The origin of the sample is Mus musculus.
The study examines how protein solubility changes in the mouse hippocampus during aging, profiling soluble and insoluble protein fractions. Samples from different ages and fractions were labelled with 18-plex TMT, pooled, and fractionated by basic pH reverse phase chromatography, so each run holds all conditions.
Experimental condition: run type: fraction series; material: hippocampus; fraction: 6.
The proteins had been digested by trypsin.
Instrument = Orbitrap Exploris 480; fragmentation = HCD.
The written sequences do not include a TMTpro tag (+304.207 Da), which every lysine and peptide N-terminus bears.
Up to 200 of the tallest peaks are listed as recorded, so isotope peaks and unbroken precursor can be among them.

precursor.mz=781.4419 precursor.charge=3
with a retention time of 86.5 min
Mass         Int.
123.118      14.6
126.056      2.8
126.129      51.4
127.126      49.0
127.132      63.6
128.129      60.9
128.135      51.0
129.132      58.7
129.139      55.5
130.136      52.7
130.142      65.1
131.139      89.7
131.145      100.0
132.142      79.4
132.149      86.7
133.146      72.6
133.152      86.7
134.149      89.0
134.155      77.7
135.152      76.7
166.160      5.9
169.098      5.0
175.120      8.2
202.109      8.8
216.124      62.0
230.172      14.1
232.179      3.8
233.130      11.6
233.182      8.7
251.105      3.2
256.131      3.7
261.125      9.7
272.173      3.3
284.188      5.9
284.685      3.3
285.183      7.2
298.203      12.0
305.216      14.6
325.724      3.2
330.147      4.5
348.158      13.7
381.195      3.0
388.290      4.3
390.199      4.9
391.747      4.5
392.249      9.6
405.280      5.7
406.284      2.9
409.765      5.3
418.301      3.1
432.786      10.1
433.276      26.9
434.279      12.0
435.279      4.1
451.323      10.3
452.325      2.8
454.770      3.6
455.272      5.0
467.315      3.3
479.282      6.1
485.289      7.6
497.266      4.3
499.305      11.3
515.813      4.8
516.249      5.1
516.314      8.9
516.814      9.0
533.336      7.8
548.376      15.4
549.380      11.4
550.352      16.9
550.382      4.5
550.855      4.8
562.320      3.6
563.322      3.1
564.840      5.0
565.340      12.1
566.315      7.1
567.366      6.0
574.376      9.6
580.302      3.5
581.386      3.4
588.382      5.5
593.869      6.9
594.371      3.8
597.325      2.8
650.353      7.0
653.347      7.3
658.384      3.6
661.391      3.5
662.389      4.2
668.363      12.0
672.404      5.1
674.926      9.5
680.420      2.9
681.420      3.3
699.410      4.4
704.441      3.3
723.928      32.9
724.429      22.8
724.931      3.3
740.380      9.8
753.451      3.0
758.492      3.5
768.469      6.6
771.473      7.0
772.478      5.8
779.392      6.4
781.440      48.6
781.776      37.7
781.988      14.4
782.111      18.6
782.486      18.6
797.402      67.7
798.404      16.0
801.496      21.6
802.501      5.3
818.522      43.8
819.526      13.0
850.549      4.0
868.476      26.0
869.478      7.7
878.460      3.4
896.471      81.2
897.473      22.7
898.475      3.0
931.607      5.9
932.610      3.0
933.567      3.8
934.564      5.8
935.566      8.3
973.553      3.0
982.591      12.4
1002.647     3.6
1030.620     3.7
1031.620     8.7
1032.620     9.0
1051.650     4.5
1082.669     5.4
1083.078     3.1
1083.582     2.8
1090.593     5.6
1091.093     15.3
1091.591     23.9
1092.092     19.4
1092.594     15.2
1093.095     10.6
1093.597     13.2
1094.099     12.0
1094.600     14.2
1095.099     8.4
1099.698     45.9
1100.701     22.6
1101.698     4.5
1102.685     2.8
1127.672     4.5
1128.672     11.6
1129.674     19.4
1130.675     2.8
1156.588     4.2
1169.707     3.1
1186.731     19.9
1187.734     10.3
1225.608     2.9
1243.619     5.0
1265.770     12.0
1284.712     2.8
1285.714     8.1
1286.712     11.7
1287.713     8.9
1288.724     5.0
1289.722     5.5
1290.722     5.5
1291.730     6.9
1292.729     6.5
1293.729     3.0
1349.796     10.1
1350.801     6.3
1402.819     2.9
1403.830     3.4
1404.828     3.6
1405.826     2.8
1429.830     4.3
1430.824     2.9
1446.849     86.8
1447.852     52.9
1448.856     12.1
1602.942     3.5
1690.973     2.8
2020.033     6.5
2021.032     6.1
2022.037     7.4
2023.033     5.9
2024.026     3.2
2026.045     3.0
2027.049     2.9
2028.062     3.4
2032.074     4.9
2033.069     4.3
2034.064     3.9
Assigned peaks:
m/z 175.120: y(1) +R
m/z 818.522: y(4) +PNK
m/z 409.765: y(4) 2+
m/z 931.607: y(5) +I
m/z 1002.647: y(6) +A
m/z 1099.698: y(7) +P
m/z 550.352: y(7) 2+
m/z 1186.731: y(8) +S
m/z 593.869: y(8) 2+
m/z 1349.796: y(9) +Y
m/z 1446.849: y(10) +P
m/z 723.928: y(10) 2+
m/z 1602.942: y(12) +GV
m/z 392.249: b(1) +S
m/z 479.282: b(2) +S
m/z 566.315: b(3) +S
m/z 653.347: b(4) +S
m/z 740.380: b(5) +S
m/z 797.402: b(6) +G
m/z 896.471: b(7) +V
m/z 1156.588: b(9) +PY
m/z 1243.619: b(10) +S
m/z 704.441: y(3)-NH3
m/z 801.496: y(4)-NH3
m/z 1082.669: y(7)-NH3
m/z 1169.707: y(8)-NH3
m/z 1429.830: y(10)-NH3
m/z 779.392: b(6)-H2O
m/z 878.460: b(7)-H2O
m/z 1225.608: b(10)-H2O
m/z 868.476: a(7)
m/z 781.440: parent 3+
m/z 169.098: int(PA)
m/z 233.130: int(PY-CO)
m/z 251.105: int(YS)
m/z 256.131: int(SPA)
m/z 261.125: int(PY)
m/z 330.147: int(PYS-H2O)
m/z 348.158: int(PYS)
m/z 516.249: int(PYSPA)
m/z 305.216: tag ion
m/z 126.129: tag reporter
m/z 127.126: tag reporter
m/z 127.132: tag reporter
m/z 128.129: tag reporter
m/z 128.135: tag reporter
m/z 129.132: tag reporter
m/z 129.139: tag reporter
m/z 130.136: tag reporter
m/z 130.142: tag reporter
m/z 131.139: tag reporter
m/z 131.145: tag reporter
m/z 132.142: tag reporter
m/z 132.149: tag reporter
m/z 133.146: tag reporter
m/z 133.152: tag reporter
m/z 134.149: tag reporter
m/z 134.155: tag reporter
m/z 135.152: tag reporter
m/z 550.855: y(7) 2+ 13C
m/z 594.371: y(8) 2+ 13C
m/z 724.429: y(10) 2+ 13C
m/z 724.931: y(10) 2+ 13C2
m/z 781.776: parent 3+ 13C
m/z 782.111: parent 3+ 13C2
m/z 798.404: b(6) 13C
m/z 802.501: y(4)-NH3 13C
m/z 819.526: y(4) 13C
m/z 869.478: a(7) 13C
m/z 897.473: b(7) 13C
m/z 898.475: b(7) 13C2
m/z 932.610: y(5) 13C
m/z 1100.701: y(7) 13C
m/z 1101.698: y(7) 13C2
m/z 1187.734: y(8) 13C
m/z 1350.801: y(9) 13C
m/z 1430.824: y(10)-NH3 13C
m/z 1447.852: y(10) 13C
m/z 1448.856: y(10) 13C2
Match: SSSSSGVPYSPAIPNKR [high, 99%]
Precursor mass error: +6.5 ppm; Cleavages seen: 14 of 16; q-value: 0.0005; Measured neutral mass: 2341.304 Da